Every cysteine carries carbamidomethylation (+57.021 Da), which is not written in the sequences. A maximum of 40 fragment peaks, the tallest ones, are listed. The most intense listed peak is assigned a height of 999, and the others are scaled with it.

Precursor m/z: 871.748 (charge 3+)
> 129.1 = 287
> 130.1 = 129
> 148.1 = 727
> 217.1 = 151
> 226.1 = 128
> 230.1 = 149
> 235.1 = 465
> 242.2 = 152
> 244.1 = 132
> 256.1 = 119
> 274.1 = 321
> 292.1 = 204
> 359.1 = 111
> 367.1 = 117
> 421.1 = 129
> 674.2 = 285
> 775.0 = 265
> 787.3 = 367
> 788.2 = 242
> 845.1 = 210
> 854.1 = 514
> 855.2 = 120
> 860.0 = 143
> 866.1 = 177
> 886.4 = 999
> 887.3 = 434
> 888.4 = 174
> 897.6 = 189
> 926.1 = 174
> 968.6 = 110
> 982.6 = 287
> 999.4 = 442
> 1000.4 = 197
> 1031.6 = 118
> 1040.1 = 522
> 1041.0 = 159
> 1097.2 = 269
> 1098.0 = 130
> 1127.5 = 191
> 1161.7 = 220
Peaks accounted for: 886.4: b8 | 148.1: y1 | 1040.1: b19²⁺ | 854.1: b15²⁺ | 235.1: y2 | 999.4: b9 | 887.3: b8 M+1 | 787.3: b7 | 274.1: y3-H2O | 982.6: b18²⁺ | 674.2: b6 | 1097.2: b20²⁺ | 775.0: b21³⁺ | 788.2: b7 M+1 | 1161.7: b21²⁺ | 292.1: y3 | 1000.4: b9 M+1 | 1127.5: b10 | 897.6: b16²⁺ | 866.1: p-H2O³⁺ | 926.1: b17²⁺ | 217.1: y2-H2O | 230.1: b2 | 421.1: y4
Match: KTSQNDLVLQSSNKYSGLDNEGSE
Confidence in the match: 0.99
Modifications: none
Calculated monoisotopic mass: 2612.2202 Da
Cleavages seen: 15 of 23
Source protein: Eukaryotic initiation factor 4B (eIF4B, Q7PLL3)
Species: Drosophila melanogaster
Neutral mass: 2612.222 Da
Residues whose order the peaks leave open: K1-T2, S3-D6, S11-Y15

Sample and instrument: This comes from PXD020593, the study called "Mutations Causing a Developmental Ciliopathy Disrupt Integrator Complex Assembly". Species in the dataset: Drosophila melanogaster and Homo sapiens. The sample: strain: S2. The digest was prepared with trypsin. Which instrument? Orbitrap Fusion. Fragment tolerance: 0.5 m/z.